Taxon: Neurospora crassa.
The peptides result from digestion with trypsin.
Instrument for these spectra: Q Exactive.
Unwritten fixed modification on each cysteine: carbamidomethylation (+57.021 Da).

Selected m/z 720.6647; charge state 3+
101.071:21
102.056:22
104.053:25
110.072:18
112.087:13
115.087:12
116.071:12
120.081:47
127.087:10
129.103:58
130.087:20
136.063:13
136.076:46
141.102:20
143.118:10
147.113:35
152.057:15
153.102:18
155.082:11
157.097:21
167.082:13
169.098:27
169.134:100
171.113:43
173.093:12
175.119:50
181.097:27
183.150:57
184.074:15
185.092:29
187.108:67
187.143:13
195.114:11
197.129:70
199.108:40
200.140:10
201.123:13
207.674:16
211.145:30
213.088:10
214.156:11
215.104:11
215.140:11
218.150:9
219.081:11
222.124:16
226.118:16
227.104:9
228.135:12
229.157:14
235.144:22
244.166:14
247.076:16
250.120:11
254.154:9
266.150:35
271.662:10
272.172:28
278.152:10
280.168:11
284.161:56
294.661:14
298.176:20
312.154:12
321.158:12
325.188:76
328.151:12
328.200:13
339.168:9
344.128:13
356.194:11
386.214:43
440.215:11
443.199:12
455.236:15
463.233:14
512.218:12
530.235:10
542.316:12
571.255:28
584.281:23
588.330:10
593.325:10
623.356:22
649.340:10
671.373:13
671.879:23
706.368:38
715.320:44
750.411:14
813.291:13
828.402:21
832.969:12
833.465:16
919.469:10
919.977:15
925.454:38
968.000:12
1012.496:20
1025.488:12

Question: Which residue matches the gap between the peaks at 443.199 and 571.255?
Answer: A gap of 128.056 fits glutamine (Q), residue mass 128.059.

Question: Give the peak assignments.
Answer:
ion	m/z
y1 +R	175.119
y3 +PN	386.214
y6 +MES[+79.9663]	813.291
y8^2 +PL	512.218
b2 +MD	247.076
b3 +P	344.128
b4 +V	443.199
b5 +Q	571.255
y4-98	455.236
y5-98	584.281
y6-98	715.320
y7-98	828.402
y8-98	925.454
y8-98^2	463.233
y9-98	1012.496
a2	219.081
immonium Q	101.071
immonium E	102.056
immonium M	104.053
immonium R-17	112.087

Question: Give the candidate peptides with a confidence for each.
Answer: MDPVQPVSPVSPLMES[+79.9663]PNR
Probability correct: 0.99
Could also be: none found

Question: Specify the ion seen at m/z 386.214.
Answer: That peak, m/z 386.214, is y3: the last 3 residues (PNR), charge 1+.